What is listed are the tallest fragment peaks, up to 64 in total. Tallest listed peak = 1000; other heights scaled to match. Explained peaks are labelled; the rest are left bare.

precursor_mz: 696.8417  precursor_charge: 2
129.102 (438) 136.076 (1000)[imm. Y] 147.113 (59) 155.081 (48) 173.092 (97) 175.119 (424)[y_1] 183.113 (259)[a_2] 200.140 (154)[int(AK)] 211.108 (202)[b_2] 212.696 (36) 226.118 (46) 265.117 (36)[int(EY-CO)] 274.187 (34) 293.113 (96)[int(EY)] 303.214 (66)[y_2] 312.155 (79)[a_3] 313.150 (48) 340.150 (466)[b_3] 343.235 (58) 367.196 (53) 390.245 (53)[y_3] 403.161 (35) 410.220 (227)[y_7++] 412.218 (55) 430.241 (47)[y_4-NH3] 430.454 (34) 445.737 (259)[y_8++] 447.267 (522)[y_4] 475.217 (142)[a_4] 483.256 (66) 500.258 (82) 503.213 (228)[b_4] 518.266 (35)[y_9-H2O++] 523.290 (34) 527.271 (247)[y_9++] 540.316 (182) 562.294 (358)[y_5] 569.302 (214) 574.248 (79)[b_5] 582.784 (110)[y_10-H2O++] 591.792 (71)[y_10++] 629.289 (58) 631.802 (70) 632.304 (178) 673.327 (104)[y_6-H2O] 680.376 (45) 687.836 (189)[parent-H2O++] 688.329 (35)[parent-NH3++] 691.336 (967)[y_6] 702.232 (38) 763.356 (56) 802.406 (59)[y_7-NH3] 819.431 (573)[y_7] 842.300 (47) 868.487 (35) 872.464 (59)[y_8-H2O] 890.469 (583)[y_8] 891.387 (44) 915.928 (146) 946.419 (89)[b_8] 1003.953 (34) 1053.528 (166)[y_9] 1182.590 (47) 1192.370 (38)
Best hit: (pyro)-QVEYAKEDGSKR (confident)
Modified residues: cyclisation to pyroglutamate on the N-terminus; Elemental formula: C59H93N17O22; Precursor mass error: +0.5 ppm; Backbone bonds with an ion: 10 of 11; Protein: Spindlin-1 (SPIN1, Q9Y657); Residues: 217-228; Protein's organism: Homo sapiens; Observed mass: 1391.669 Da

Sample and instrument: The sample originates from Homo sapiens. Experimental condition: clinical group: histologically normal; time: fetal; material: ovary; extract: basic reversed-phase peptide fractionation; method: basic reversed-phase fractionation, LTQ Orbitrap Elite; fraction: 08. Proteolysis: trypsin. The peptide ions were fragmented by HCD.